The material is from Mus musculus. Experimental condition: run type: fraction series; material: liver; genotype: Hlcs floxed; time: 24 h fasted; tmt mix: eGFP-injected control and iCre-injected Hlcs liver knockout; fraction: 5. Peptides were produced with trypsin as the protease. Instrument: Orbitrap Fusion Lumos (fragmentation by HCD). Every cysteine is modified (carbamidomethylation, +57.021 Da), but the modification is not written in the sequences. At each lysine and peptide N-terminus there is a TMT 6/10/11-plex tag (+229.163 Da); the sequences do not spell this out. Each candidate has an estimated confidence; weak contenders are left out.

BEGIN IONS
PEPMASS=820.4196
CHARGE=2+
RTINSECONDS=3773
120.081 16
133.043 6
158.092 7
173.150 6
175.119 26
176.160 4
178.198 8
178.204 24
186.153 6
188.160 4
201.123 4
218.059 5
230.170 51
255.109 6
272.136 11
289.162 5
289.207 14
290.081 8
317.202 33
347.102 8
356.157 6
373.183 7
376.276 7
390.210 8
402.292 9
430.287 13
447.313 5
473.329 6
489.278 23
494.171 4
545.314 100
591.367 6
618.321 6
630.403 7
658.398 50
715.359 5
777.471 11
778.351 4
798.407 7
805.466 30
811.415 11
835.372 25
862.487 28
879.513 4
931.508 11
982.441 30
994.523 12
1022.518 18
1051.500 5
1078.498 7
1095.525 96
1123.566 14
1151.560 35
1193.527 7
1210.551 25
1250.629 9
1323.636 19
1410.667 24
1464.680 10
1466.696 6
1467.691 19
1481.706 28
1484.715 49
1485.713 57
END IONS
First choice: SLDLFGCEVTNR
Confidence in the match: near certain, 99%
Chemical formula: C67[13C]4H115N18[15N]O23S
Precursor mass error: +0.5 ppm
Intensity explained: 72%
Bond coverage: 11 of 11
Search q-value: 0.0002
Species: Mus musculus
Peak identities:
175.119 y_1
289.162 y_2
390.210 y_3
489.278 y_4
618.321 y_5
778.351 y_6
835.372 y_7
982.441 y_8
1095.525 y_9
1210.551 y_10
1323.636 y_11
317.202 b_1
430.287 b_2
545.314 b_3
658.398 b_4
805.466 b_5
862.487 b_6
1022.518 b_7
1151.560 b_8
1250.629 b_9
158.092 y_1-NH3
272.136 y_2-NH3
373.183 y_3-NH3
1078.498 y_9-NH3
1193.527 y_10-NH3
289.207 a_1
402.292 a_2
630.403 a_4
777.471 a_5
994.523 a_7
1123.566 a_8
811.415 precursor-H2O++
201.123 int VT
218.059 int GC
290.081 int CE
347.102 int GCE
494.171 int FGCE
120.081 immonium F
133.043 immonium C(cam)
230.170 whole tag